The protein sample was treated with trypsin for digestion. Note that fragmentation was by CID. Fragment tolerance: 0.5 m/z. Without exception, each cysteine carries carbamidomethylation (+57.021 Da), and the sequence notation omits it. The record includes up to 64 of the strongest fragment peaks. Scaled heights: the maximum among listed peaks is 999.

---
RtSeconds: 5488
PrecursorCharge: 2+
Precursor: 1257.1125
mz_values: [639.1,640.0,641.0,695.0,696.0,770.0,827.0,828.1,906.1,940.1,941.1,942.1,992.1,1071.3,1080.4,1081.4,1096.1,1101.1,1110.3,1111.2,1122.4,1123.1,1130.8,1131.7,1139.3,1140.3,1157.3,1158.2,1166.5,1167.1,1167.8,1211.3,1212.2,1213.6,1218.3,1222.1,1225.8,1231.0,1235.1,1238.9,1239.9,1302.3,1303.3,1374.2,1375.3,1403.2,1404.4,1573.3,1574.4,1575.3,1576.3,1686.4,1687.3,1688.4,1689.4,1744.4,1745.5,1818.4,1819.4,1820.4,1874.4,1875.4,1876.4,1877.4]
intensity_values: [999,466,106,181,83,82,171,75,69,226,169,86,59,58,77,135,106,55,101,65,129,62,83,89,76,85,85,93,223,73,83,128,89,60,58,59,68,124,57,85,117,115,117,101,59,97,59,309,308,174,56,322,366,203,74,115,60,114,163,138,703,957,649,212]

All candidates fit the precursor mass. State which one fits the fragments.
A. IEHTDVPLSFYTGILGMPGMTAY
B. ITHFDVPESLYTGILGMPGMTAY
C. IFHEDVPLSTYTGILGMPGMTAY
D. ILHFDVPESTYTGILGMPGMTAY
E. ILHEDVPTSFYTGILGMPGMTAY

A fits best. Ion types: b and y; matched: 19 for A, 17 for B, 16 for C, 16 for D and 17 for E.

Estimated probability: 99%
Peak identities:
639.1: y6
770.0: y7
827.0: y8
940.1: y9
1110.3: y11
1211.3: y12
1374.2: y13
1818.4: y17
695.0: b6
992.1: b9
1139.3: b10
1302.3: b11
1403.2: b12
1573.3: b14
1080.4: b20++
1130.8: b21++
1166.5: b22++
640.0: y6 13C
696.0: b6 13C
828.1: y8 13C
941.1: y9 13C
1111.2: y11 13C
1212.2: y12 13C
1303.3: b11 13C
1375.3: y13 13C
1404.4: b12 13C
1574.4: b14 13C